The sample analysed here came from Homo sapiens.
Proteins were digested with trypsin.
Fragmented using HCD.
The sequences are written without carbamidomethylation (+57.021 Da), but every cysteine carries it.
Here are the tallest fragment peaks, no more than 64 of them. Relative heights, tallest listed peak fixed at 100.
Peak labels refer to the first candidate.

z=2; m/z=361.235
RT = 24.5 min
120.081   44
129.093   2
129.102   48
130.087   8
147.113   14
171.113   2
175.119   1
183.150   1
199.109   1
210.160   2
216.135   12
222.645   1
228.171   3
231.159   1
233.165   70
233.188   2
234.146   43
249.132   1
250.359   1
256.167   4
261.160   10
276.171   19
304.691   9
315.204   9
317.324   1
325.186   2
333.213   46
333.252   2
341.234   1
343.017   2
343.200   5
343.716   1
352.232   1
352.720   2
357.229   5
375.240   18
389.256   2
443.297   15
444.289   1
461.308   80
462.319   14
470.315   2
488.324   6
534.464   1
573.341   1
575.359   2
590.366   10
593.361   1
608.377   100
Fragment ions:
- 120.08: immonium F
- 129.10: y1-H2O
- 130.09: y1-NH3
- 147.11: y1
- 216.14: y2-H2O
- 222.65: y4-NH3^2
- 228.17: internal-KV
- 231.16: y4^2
- 233.17: a2
- 234.15: y2
- 261.16: b2
- 276.17: internal-FK
- 304.69: y5^2
- 315.20: y3-H2O
- 333.21: y3
- 352.23: p-H2O^2
- 352.72: p-NH3^2
- 375.24: internal-FKV
- 389.26: b3
- 443.30: y4-H2O
- 461.31: y4
- 470.32: b4-H2O
- 488.32: b4
- 575.36: b5
- 590.37: y5-H2O
- 608.38: y5
Interpretation: LFKVSK, near certain, 98%
Matched intensity: 91%
Cleavages seen: 5 of 5
Species: Homo sapiens
Stretches of unproven order: none